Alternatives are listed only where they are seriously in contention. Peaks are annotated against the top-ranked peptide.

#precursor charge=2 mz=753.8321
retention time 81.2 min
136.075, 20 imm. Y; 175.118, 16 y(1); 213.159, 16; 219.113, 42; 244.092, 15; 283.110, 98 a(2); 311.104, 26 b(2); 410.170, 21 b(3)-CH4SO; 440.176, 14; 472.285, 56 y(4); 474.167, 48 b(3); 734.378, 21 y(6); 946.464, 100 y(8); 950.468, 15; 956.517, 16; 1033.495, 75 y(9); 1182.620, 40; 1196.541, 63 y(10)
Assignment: M(+15.99)YYSPDFDTPVR
Estimated probability: 99%
Alternative assignments: n/a
Modified residues: oxidation on M1; Formula: C68H95N15O22S; Calculated mass: 1505.6497 Da; Precursor error: -0.0 ppm; Bond coverage: 6 of 11; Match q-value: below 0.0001; Species: Chlamydomonas reinhardtii; Stretches of unproven order: M1-Y2, P5-D6, F7-D8, T9-V11

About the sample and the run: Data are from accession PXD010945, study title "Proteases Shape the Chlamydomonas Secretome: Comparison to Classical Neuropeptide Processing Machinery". Organism: Chlamydomonas reinhardtii. Sample details: material: soluble secretome of mating gametes; extract: SDS-PAGE gel slice, tryptic digest. Proteins were proteolysed with trypsin. Mass spectrometer: Orbitrap Fusion.